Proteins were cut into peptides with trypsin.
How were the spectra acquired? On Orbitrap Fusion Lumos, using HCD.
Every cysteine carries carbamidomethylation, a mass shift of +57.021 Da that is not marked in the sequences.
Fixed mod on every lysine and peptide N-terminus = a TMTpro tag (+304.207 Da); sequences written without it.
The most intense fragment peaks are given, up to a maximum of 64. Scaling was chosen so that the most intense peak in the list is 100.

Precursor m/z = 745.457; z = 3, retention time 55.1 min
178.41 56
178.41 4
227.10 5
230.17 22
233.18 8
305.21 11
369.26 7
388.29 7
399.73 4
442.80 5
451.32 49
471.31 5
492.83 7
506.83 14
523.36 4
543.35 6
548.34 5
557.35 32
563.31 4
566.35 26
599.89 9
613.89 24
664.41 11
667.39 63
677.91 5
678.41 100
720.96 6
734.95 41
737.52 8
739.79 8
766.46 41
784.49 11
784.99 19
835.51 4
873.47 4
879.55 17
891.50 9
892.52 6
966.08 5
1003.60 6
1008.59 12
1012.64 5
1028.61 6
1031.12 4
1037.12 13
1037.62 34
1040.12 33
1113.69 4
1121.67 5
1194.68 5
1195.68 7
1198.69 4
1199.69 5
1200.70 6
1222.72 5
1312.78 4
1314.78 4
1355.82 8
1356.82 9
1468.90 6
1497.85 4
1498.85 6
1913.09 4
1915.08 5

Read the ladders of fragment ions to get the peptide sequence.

The precursor at m/z 745.457 with charge 3+ has a neutral mass of 2233.349 Da.

The y ladder begins at 19.018 (water plus a proton) and is read from the C-terminus:
y1 451.32: +432.30 = K(+304.21)
y2 566.35: +115.03 = D
y3 667.39: +101.04 = T
y4 766.46: +99.07 = V
y5 879.55: +113.09 = L/I
y6 1008.59: +129.04 = E
y7 1121.67: +113.08 = L/I
y8 1222.72: +101.05 = T
y? 1497.85: +275.13 = tentatively F + Q, order unknown
Step from the last y ion to MH+: 736.51 = K(+304.21) with the terminal +304.21

b ions: N-terminus first, starting mass one proton (1.007):
b1 737.52: +736.51 = K(+304.21) with the terminal +304.21
b? 1012.64: +275.12 = tentatively F + Q, order unknown
b? 1113.69: +101.05 = T
b? 1355.82: +242.13 = tentatively E + L/I, order unknown
b? 1468.90: +113.08 = L/I

These singly charged ions give only part of the sequence: K{275.12}TLELVTDK. I and L are not distinguished.

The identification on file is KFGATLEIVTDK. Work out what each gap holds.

The gap of 275.12 is FGA, calculated 275.127.
Calculated mass 2233.350 Da; observed 2233.349 Da.

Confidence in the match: near certain, 99%
Fragment assignments: 678.41 b(7)^2 | 667.39 y(3) | 451.32 y(1) | 766.46 y(4) | 734.95 b(8)^2 | 557.35 b(5)^2 | 566.35 y(2) | 613.89 b(6)^2 | 784.99 b(9)^2+i | 879.55 y(5) | 506.83 b(4)^2 | 1008.59 y(6) | 305.21 cleaved tag | 784.49 b(9)^2 | 1356.82 b(7)+i | 737.52 b(1) | 739.79 precursor-17^3 | 1355.82 b(7) | 369.26 b(1)^2 | 1498.85 y(11)+i | 892.52 b(11)^2 | 1468.90 b(8) | 471.31 b(3)^2 | 1121.67 y(7) | 1222.72 y(8) | 1012.64 b(4) | 442.80 b(2)^2 | 1497.85 y(11) | 1113.69 b(5)